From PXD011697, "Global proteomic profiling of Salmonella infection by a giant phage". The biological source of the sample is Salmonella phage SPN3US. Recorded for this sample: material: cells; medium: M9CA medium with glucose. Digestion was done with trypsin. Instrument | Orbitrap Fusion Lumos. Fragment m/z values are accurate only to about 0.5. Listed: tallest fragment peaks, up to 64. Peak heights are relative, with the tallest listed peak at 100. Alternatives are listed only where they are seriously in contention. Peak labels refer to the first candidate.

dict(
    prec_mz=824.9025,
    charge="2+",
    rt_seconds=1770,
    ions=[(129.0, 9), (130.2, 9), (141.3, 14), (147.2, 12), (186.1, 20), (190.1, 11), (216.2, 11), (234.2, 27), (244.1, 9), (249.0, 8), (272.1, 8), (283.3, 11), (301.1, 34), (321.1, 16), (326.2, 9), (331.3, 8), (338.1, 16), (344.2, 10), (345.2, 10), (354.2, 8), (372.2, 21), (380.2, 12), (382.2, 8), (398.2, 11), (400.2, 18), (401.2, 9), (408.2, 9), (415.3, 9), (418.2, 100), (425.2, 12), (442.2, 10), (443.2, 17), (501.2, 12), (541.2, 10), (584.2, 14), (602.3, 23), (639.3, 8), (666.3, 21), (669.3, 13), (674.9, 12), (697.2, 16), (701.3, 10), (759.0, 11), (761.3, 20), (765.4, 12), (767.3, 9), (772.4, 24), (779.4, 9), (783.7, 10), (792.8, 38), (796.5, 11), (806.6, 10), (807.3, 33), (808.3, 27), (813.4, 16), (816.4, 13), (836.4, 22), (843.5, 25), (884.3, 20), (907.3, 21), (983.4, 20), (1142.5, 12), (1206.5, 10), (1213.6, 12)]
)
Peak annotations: y1-18 at 129.0, y1 at 147.2, y2 at 234.2, a3 at 272.1, y3 at 321.1, y4-18 at 400.2, y4 at 418.2, b5-17 at 425.2, b5 at 442.2, y6 at 666.3, y7 at 765.4, b8 at 813.4, y8 at 836.4, b9 at 884.3, y9 at 907.3, b10 at 983.4
Proposed sequence: NGQAANK[Carboxymethyl]AAVTM[Oxidation]PSSK, probability 70%